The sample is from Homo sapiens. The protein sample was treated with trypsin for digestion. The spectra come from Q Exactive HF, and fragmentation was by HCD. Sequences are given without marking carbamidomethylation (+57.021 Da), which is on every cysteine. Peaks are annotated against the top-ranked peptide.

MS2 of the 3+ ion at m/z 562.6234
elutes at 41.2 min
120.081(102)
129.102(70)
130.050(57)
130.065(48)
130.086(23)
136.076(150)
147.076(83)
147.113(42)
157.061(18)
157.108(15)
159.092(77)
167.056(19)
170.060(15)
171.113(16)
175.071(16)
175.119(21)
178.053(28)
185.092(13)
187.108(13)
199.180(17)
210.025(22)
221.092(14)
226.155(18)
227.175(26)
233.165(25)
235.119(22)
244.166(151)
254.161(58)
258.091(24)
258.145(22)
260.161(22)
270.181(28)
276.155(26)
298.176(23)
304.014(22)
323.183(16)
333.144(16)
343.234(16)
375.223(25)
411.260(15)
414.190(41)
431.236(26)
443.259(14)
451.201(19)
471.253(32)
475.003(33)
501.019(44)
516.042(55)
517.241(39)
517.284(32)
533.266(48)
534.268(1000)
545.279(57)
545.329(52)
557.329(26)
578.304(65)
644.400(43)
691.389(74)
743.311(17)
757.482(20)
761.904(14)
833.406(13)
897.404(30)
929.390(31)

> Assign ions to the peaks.
129.10 y1-H2O; 130.09 y1-NH3; 136.08 immonium Y; 147.11 y1; 159.09 immonium W; 221.09 b2; 258.15 y2-H2O; 276.16 y2; 375.22 y3; 545.33 y5; 644.40 y6; 743.31 b7; 757.48 y7; 761.90 y14++; 929.39 b8

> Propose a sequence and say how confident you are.
YGEGHQAWIVGIVEK
Confidence in the match: 0.90